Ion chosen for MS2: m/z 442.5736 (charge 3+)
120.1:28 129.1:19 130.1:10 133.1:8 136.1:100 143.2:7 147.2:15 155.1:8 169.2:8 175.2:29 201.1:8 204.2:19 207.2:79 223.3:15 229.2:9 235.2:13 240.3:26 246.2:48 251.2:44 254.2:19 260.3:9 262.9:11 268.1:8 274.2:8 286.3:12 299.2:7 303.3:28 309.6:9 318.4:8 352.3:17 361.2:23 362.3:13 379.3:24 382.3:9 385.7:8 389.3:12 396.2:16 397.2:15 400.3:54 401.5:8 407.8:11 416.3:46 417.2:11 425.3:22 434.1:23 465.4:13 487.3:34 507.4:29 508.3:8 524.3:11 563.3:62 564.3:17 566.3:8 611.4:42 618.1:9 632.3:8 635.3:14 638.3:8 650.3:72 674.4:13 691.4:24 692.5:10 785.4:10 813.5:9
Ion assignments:
ion	m/z
imm. F	120.1
y1	175.2
a2	223.3
b2	251.2
b4 2+	254.2
y2	303.3
b5 2+	318.4
b3-H2O	361.2
b3	379.3
b6 2+	382.3
y3	416.3
y3 isotope	417.2
b4	507.4
b4 isotope	508.3
y4	563.3
y4 isotope	564.3
b5	635.3
y5	691.4
y5 isotope	692.5
Leading candidate: HLQQQQFLQR (almost certain, 99%)
Mods: none; Formula: C58H92N20O16; Monoisotopic mass: 1324.7000 Da; Intensity explained: 34%; From protein: Mastermind-like protein 1 (MAML1, Q92585); Protein positions: 640-649; Organism: Homo sapiens; Precursor neutral mass: 1324.699 Da

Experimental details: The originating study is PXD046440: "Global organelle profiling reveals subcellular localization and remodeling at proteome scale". The study's record names Homo sapiens and Human coronavirus OC43. Conditions of this sample: strain: HEK293; material: cells. Digestion was done with trypsin. Peptides were fragmented with HCD and the spectra were recorded on Orbitrap Fusion Lumos. Fragments were measured at unit resolution, so match them within 0.5 m/z.